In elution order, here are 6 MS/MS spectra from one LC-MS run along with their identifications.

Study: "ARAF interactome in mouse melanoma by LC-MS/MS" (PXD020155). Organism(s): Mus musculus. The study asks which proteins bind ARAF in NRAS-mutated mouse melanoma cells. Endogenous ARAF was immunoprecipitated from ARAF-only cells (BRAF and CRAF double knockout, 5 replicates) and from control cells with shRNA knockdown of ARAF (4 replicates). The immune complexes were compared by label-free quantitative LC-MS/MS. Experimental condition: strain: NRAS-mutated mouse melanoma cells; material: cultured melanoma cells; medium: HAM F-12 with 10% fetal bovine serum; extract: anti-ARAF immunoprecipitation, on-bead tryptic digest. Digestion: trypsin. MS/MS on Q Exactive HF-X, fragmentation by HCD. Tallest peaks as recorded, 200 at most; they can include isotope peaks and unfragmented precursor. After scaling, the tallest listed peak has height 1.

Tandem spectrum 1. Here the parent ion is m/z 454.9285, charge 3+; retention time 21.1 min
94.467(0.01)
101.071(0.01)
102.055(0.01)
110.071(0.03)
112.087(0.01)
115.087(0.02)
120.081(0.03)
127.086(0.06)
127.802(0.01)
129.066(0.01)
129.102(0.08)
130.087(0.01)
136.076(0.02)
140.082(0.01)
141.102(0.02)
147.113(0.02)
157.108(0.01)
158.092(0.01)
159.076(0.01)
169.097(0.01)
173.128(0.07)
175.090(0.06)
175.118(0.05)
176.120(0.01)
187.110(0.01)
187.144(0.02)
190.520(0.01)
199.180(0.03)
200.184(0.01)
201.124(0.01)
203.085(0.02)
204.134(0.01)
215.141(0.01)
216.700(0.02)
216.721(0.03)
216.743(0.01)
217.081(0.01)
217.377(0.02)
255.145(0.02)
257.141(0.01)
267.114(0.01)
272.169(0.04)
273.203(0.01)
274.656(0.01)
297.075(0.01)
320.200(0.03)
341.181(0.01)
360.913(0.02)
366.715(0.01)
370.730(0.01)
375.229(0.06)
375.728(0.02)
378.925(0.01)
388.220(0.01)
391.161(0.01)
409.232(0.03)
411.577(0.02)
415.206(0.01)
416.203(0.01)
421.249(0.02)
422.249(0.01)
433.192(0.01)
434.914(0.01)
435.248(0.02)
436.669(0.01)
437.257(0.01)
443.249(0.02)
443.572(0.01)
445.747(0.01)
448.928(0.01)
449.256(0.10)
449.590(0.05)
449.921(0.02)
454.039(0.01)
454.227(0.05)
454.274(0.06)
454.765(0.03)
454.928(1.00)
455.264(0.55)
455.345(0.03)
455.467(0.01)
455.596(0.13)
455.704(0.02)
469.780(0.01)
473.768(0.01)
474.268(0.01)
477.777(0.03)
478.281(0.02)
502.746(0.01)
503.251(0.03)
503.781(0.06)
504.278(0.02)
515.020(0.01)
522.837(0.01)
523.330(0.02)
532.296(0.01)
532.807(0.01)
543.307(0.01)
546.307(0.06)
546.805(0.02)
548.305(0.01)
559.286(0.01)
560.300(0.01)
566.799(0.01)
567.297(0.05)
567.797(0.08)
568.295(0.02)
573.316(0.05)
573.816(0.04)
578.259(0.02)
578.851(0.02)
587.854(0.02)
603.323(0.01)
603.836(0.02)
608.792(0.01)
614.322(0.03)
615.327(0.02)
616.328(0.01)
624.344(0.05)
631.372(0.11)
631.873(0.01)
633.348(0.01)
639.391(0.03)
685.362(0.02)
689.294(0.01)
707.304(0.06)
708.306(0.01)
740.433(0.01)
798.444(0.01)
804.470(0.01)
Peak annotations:
175.118: y1+ +R
272.169: y2+ +P
409.232: y3+ +H
375.229: y6++ +ALR
503.781: y9++ +GAE
388.220: y10+++ +R
201.124: b2+ +SL
614.322: b6+
685.362: b7+ +A
798.444: b8+ +L
477.777: b9++ +R
546.307: b10++ +H
157.108: y1-H2O+
158.092: y1-NH3+
255.145: y2-NH3+
548.305: y4-NH3+
274.656: y4-NH3++
366.715: y6-NH3++
573.316: y10-NH3++
173.128: a2+
448.928: precursor-H2O+++
449.256: precursor-NH3+++
454.928: precursor+++
102.055: E immonium
110.071: H immonium
112.087: R-NH3 immonium
176.120: y1+ M+1
375.728: y6++ M+1
449.590: precursor-NH3+++ M+1
449.921: precursor-NH3+++ M+2
455.264: precursor+++ M+1
455.596: precursor+++ M+2
478.281: b9++ M+1
504.278: y9++ M+1
546.805: b10++ M+1
573.816: y10-NH3++ M+1
615.327: b6+ M+1
616.328: b6+ M+2
Suggested sequence: SLRGAEALRHPR [confident, 99%]

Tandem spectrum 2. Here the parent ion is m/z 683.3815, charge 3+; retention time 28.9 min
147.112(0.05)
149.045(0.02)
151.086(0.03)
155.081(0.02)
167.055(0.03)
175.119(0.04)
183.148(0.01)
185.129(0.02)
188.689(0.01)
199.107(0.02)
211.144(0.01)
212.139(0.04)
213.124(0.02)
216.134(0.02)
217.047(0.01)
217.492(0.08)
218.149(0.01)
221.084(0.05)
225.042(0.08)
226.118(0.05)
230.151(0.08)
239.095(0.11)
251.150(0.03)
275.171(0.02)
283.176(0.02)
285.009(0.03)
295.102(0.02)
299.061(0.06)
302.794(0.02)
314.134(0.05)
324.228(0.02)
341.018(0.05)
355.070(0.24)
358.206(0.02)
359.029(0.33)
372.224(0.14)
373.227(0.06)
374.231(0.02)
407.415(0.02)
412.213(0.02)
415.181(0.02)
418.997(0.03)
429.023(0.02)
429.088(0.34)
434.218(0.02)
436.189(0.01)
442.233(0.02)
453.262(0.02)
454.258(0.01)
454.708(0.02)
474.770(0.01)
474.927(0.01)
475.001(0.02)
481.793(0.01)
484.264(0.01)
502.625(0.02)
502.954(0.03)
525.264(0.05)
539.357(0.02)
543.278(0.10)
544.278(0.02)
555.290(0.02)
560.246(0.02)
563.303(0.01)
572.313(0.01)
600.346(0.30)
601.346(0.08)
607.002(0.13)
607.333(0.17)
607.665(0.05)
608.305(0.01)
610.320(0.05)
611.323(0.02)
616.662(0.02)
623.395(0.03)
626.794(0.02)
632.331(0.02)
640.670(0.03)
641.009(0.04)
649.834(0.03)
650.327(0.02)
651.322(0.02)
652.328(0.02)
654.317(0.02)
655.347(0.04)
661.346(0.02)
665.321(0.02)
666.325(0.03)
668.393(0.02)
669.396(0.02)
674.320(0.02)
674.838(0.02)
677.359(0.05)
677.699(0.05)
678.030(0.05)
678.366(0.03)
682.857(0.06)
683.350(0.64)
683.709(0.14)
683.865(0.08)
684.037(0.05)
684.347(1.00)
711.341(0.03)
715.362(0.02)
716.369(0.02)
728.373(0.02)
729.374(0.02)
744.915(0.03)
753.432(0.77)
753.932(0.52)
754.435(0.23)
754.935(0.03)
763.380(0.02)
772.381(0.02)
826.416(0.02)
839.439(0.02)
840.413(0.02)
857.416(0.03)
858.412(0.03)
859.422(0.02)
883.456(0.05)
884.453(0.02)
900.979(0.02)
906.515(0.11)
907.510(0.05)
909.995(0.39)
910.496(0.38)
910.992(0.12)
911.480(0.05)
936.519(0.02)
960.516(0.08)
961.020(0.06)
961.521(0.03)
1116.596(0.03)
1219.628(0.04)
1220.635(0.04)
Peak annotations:
175.119: y1+ +R
600.346: y6+
883.456: y9+ +PAD
442.233: y9++
753.432: y14++
909.995: y17++ +PTD
607.002: y17+++
960.516: y18++ +T
230.151: b2+ +KT
543.278: b5+ +PTD
744.915: y14-NH3++
900.979: y17-H2O++
212.139: b2-H2O+
213.124: b2-NH3+
525.264: b5-H2O+
314.134: int. PTD
415.181: int. TPTD
623.395: int. PRLQK
544.278: b5+ M+1
601.346: y6+ M+1
607.333: y17+++ M+1
607.665: y17+++ M+2
753.932: y14++ M+1
754.435: y14++ M+2
754.935: y14++ M+3
884.453: y9+ M+1
910.496: y17++ M+1
910.992: y17++ M+2
961.020: y18++ M+1
961.521: y18++ M+2
Suggested sequence: KTPTDPRLQKPADPVAASR [fairly confident, 90%]
Probably mixed in: KSPLIESTANM(ox)ENNQPQK, charge 3, m/z 682.34; its peaks: y1+ 147.112, b2+ 216.134, y2+ 275.171, y3+ 372.224, b5+ 539.357, b6+ 668.393, y6+ 728.373, y7+ 857.416

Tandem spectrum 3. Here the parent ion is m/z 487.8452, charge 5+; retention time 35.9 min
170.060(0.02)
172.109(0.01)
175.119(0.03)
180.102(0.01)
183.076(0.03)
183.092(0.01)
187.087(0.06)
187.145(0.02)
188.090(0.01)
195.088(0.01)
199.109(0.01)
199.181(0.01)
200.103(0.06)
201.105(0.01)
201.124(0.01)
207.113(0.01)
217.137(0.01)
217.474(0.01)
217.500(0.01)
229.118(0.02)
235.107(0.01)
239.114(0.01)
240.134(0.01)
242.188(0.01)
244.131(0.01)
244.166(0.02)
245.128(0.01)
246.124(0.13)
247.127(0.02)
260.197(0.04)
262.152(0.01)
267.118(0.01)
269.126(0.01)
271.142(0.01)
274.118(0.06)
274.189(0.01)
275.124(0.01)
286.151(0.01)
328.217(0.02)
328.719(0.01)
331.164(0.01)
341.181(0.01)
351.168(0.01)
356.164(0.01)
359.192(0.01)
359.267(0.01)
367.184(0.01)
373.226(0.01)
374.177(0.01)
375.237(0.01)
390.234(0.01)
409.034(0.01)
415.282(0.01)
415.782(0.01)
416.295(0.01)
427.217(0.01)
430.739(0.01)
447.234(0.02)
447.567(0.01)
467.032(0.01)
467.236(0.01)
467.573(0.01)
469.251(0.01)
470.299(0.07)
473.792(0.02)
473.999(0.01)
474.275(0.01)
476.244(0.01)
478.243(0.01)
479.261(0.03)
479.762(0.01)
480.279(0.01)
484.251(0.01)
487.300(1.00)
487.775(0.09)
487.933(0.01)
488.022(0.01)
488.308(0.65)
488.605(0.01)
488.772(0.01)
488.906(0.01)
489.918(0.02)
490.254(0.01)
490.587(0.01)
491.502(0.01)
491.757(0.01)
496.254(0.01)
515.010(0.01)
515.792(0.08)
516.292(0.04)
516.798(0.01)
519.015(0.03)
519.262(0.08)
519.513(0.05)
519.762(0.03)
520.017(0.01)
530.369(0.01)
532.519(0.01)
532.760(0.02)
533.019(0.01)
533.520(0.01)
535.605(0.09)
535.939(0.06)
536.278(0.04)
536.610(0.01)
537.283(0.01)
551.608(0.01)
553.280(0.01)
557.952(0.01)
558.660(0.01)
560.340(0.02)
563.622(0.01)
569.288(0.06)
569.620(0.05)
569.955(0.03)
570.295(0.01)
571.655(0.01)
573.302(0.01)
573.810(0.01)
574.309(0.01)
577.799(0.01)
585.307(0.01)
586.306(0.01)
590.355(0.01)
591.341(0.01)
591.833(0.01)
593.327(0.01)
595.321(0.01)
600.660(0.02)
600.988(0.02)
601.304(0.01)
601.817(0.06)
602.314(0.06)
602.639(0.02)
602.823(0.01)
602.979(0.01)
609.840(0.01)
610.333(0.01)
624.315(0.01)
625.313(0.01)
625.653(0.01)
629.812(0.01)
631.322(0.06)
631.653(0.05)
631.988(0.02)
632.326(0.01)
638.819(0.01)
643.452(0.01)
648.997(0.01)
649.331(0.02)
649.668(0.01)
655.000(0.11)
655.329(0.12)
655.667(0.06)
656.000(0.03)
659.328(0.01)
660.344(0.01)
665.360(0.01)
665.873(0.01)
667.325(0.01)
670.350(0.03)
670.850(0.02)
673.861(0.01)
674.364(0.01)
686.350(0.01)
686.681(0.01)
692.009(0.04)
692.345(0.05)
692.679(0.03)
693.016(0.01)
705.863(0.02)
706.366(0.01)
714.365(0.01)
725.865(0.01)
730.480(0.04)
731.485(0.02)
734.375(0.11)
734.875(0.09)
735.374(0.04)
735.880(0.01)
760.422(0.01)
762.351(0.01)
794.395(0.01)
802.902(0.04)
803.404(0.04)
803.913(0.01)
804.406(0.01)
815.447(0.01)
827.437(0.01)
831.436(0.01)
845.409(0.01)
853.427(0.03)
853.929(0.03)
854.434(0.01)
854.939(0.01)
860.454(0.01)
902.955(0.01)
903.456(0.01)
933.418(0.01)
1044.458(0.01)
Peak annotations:
175.119: y1+ +R
262.152: y2+ +S
375.237: y3+ +L
515.792: y10++
573.302: y11++ +D
601.817: y12++ +G
670.350: y13++ +H
447.234: y13+++
705.863: y14++ +A
734.375: y15++ +G
489.918: y15+++
802.902: y16++ +H
535.605: y16+++
853.427: y17++ +T
569.288: y17+++
902.955: y18++ +V
602.314: y18+++
631.322: y19+++ +S
655.000: y20+++ +A
274.118: b2+ +SW
245.128: y2-NH3+
725.865: y15-NH3++
794.395: y16-NH3++
246.124: a2+
172.109: int. AQ-CO
195.088: int. HG
200.103: int. AQ
201.124: int. VT
239.114: int. TH
271.142: int. AQA
359.192: int. ASVT
201.105: int. AQ M+1
247.127: a2+ M+1
275.124: b2+ M+1
447.567: y13+++ M+1
490.254: y15+++ M+1
490.587: y15+++ M+2
516.292: y10++ M+1
516.798: y10++ M+2
535.939: y16+++ M+1
536.278: y16+++ M+2
536.610: y16+++ M+3
569.620: y17+++ M+1
569.955: y17+++ M+2
631.653: y19+++ M+1
631.988: y19+++ M+2
632.326: y19+++ M+3
655.329: y20+++ M+1
655.667: y20+++ M+2
656.000: y20+++ M+3
670.850: y13++ M+1
706.366: y14++ M+1
734.875: y15++ M+1
735.374: y15++ M+2
735.880: y15++ M+3
803.404: y16++ M+1
853.929: y17++ M+1
854.434: y17++ M+2
854.939: y17++ M+3
903.456: y18++ M+1
Suggested sequence: SWAQASVTHGAHGDGGRASNLLSR [confident, 99%]

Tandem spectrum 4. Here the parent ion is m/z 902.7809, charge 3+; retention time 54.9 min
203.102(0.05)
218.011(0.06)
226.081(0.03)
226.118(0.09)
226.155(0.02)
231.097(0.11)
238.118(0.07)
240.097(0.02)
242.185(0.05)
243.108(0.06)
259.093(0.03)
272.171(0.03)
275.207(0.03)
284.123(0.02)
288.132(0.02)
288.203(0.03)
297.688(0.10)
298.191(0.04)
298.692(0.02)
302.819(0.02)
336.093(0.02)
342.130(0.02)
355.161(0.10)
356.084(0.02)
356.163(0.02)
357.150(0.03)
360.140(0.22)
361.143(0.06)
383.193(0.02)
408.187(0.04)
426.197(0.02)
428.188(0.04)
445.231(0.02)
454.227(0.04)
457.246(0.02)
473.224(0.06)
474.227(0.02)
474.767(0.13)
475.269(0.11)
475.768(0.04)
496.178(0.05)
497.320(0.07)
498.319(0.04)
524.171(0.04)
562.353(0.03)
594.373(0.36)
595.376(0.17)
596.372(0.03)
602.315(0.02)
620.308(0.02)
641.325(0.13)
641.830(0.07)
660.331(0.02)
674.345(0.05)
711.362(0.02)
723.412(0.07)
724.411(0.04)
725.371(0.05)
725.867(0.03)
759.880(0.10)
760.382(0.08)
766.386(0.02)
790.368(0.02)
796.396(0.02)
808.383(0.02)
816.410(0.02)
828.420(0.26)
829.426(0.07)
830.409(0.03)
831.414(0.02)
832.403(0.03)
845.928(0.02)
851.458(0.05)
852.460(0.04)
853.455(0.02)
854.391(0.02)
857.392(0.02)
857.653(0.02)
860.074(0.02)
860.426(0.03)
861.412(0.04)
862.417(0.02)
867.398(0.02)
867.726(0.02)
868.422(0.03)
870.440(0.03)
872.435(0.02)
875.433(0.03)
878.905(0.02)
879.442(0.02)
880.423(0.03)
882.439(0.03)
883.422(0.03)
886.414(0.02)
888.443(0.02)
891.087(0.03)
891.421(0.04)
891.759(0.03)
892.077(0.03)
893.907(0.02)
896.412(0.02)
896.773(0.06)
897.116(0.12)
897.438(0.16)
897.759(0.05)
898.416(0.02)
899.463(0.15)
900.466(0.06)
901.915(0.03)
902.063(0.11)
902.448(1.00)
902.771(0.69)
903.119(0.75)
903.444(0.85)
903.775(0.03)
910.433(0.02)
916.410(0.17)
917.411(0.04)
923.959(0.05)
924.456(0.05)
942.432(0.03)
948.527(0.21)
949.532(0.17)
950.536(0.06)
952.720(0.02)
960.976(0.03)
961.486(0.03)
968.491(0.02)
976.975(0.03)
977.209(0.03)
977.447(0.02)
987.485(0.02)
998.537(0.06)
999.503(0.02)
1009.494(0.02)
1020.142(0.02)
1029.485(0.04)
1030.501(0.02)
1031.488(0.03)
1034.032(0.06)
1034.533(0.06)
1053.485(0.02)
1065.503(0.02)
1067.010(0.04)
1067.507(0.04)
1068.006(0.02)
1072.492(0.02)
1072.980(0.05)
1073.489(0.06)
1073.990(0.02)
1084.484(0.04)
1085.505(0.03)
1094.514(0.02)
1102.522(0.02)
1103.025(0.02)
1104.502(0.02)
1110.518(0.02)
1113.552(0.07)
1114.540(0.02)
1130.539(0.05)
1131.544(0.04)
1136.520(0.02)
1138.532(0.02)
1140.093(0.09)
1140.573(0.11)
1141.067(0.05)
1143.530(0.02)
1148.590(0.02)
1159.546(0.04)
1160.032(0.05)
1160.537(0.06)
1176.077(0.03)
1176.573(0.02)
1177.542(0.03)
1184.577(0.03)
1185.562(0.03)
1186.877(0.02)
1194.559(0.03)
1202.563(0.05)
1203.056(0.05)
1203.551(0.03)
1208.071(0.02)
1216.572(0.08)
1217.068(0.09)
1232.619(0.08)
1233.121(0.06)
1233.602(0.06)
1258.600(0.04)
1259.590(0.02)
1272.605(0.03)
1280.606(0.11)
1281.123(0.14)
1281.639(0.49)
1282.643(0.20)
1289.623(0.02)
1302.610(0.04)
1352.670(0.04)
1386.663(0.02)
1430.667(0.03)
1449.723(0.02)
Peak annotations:
275.207: y2+ +KK
562.353: y5+ +SSL
1034.032: y17++
1232.619: y21++
243.108: b2+ +NQ
357.150: b3+ +N
428.188: b4+ +A
1136.520: b10+
1072.980: b18++
1160.032: b20++ +SS
1216.572: b21++ +L
1280.606: b22++ +K
968.491: y16-NH3++
226.081: b2-NH3+
896.773: precursor-H2O+++
902.771: precursor+++
1034.533: y17++ M+1
1073.489: b18++ M+1
1073.990: b18++ M+2
1160.537: b20++ M+1
1217.068: b21++ M+1
1233.121: y21++ M+1
Suggested sequence: NQNAPDNRPEENFFSRLDSSLKK [fairly confident, 90%]
Probably mixed in: FSALQQTLPAENTDNR, charge 2, m/z 902.94; its peaks: y8+ 916.410, y10+ 1130.539, y11+ 1258.600, y12+ 1386.663

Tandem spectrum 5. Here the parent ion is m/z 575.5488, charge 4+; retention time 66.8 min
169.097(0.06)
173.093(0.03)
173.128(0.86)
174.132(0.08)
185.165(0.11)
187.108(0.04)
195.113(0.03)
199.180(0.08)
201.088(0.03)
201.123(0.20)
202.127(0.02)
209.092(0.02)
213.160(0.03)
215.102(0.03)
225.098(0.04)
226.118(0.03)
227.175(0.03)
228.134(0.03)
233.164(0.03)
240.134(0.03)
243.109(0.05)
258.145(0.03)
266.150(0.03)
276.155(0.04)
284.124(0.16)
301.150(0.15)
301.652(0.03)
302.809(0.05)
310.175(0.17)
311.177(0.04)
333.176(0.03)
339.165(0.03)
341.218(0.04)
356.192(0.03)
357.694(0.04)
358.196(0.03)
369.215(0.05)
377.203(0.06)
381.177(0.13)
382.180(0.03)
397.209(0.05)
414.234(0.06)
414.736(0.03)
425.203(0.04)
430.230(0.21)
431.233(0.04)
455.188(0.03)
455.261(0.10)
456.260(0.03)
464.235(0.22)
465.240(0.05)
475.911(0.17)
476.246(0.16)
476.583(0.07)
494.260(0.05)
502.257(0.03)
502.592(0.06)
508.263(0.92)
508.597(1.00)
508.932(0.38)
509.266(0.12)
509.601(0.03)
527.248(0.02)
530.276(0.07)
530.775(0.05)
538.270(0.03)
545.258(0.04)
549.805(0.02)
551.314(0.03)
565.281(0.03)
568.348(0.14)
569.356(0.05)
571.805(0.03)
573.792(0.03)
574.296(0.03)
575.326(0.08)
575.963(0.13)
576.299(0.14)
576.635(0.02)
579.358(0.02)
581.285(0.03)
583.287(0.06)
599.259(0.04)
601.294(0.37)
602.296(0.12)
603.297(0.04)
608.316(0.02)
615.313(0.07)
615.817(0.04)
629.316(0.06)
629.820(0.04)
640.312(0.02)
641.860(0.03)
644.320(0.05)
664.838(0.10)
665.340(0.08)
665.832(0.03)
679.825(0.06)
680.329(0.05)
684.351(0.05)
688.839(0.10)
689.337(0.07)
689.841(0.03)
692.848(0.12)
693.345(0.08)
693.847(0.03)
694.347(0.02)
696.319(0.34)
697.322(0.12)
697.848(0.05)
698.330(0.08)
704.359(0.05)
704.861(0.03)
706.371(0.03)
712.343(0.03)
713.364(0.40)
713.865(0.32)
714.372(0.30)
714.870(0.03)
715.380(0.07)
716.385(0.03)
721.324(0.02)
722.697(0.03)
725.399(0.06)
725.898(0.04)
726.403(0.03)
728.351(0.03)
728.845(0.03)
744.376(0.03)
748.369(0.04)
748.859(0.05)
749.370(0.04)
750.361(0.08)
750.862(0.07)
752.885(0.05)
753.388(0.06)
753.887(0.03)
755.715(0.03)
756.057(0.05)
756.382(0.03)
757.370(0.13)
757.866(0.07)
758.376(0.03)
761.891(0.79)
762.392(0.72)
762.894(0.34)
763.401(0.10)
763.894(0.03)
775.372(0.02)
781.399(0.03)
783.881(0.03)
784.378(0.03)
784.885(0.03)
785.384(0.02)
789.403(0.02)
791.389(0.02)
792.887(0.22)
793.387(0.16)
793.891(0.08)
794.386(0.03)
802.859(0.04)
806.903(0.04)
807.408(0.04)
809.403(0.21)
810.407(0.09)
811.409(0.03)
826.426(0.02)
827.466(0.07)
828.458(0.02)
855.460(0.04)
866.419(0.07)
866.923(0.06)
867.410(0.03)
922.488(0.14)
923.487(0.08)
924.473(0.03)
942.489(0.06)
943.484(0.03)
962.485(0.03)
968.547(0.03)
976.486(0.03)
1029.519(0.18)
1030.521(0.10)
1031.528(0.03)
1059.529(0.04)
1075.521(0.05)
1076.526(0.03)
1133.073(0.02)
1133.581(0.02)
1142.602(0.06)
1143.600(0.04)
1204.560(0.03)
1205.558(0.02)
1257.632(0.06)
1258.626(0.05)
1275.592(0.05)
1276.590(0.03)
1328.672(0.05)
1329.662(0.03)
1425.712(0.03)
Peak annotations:
310.175: y2+ +YK
425.203: y3+ +D
549.805: y8++
692.848: y11++ +GND
757.370: y12++ +E
792.887: y13++ +A
866.419: y14++ +F
213.160: b2+ +LV
341.218: b3+ +Q
455.261: b4+ +N
568.348: b5+ +L
748.369: y12-H2O++
748.859: y12-NH3++
783.881: y13-H2O++
784.378: y13-NH3++
551.314: b5-NH3+
185.165: a2+
311.177: y2+ M+1
456.260: b4+ M+1
569.356: b5+ M+1
693.345: y11++ M+1
693.847: y11++ M+2
694.347: y11++ M+3
757.866: y12++ M+1
784.885: y13-NH3++ M+1
785.384: y13-NH3++ M+2
793.387: y13++ M+1
793.891: y13++ M+2
794.386: y13++ M+3
866.923: y14++ M+1
Suggested sequence: LVQNLFAEGNDLFREKDYK [fairly confident, 90%]
Probably mixed in: SLPPADISDIIHSTEK, charge 3, m/z 574.97; its peaks: b2+ 201.123, y2+ 276.155, y3+ 377.203, y4+ 464.235, y5+ 601.294, y7+ 827.466, y8+ 942.489, y9+ 1029.519, y10+ 1142.602, y11+ 1257.632, y12+ 1328.672, y13+ 1425.712

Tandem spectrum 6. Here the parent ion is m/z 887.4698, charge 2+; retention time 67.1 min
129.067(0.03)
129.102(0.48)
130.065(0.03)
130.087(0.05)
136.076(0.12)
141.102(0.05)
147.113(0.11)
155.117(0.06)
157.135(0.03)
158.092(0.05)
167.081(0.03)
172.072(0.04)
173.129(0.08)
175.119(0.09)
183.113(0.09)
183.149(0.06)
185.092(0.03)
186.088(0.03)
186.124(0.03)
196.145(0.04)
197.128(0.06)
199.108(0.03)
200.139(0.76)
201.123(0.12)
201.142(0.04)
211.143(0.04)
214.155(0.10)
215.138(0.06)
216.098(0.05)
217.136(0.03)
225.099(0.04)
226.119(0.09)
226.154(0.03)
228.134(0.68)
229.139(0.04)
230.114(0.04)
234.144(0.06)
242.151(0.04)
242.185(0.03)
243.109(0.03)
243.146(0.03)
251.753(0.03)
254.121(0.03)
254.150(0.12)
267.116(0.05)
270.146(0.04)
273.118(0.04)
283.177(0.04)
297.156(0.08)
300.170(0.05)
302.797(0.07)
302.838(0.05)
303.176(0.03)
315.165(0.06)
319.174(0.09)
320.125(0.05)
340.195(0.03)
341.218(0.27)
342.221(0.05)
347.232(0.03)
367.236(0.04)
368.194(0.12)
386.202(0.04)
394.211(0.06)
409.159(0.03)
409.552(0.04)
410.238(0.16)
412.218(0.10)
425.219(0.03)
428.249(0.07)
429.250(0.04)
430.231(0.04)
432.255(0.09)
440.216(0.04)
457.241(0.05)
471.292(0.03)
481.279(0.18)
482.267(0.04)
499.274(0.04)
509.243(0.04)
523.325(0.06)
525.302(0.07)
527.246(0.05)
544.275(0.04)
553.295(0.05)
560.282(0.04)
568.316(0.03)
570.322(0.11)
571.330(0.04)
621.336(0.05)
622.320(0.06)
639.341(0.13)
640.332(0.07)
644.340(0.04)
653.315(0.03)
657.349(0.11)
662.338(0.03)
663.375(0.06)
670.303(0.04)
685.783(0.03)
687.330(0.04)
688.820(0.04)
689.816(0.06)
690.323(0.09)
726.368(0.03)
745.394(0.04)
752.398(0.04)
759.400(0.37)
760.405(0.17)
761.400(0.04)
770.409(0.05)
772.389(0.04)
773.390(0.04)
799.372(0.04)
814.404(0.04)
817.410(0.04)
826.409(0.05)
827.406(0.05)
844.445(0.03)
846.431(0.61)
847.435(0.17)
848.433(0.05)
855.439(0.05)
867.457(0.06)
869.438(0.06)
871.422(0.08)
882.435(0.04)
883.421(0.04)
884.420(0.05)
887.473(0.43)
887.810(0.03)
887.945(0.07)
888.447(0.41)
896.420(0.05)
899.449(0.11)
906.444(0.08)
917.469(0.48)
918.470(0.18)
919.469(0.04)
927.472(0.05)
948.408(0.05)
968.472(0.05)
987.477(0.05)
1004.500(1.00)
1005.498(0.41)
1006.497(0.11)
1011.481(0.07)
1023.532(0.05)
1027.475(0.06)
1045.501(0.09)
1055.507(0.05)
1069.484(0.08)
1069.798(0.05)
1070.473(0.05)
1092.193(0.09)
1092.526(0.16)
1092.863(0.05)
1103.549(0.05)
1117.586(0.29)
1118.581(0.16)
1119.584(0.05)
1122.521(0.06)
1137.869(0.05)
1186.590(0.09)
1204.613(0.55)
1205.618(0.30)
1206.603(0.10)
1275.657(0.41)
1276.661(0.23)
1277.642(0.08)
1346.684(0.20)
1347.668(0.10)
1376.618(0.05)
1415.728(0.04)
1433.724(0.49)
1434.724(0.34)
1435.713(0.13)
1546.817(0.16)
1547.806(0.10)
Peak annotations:
175.119: y1+ +R
319.174: y3+ +GS
432.255: y4+ +L
662.338: y6+ +TE
759.400: y7+ +P
846.431: y8+ +S
917.469: y9+ +A
1004.500: y10+ +S
1117.586: y11+ +L
1204.613: y12+ +S
1275.657: y13+ +A
1346.684: y14+ +A
1433.724: y15+ +S
1546.817: y16+ +I
228.134: b2+ +NI
341.218: b3+ +I
428.249: b4+ +S
570.322: b6+ +AA
657.349: b7+ +S
158.092: y1-NH3+
544.275: y5-NH3+
644.340: y6-H2O+
899.449: y9-H2O+
987.477: y10-NH3+
1186.590: y12-H2O+
1415.728: y15-H2O+
410.238: b4-H2O+
481.279: b5-H2O+
482.267: b5-NH3+
553.295: b6-NH3+
639.341: b7-H2O+
640.332: b7-NH3+
200.139: a2+
887.473: precursor++
167.081: int. SP-H2O
173.129: int. IS-CO
183.113: int. IS-H2O
185.092: int. SP
199.108: int. PT
201.123: int. IS
230.114: int. SAA
201.142: a2+ M+1
229.139: b2+ M+1
342.221: b3+ M+1
429.250: b4+ M+1
571.330: b6+ M+1
760.405: y7+ M+1
847.435: y8+ M+1
848.433: y8+ M+2
918.470: y9+ M+1
919.469: y9+ M+2
1005.498: y10+ M+1
1006.497: y10+ M+2
1118.581: y11+ M+1
1119.584: y11+ M+2
1205.618: y12+ M+1
1276.661: y13+ M+1
1434.724: y15+ M+1
Suggested sequence: NIISAASLSASPTELGSR [confident, 99%]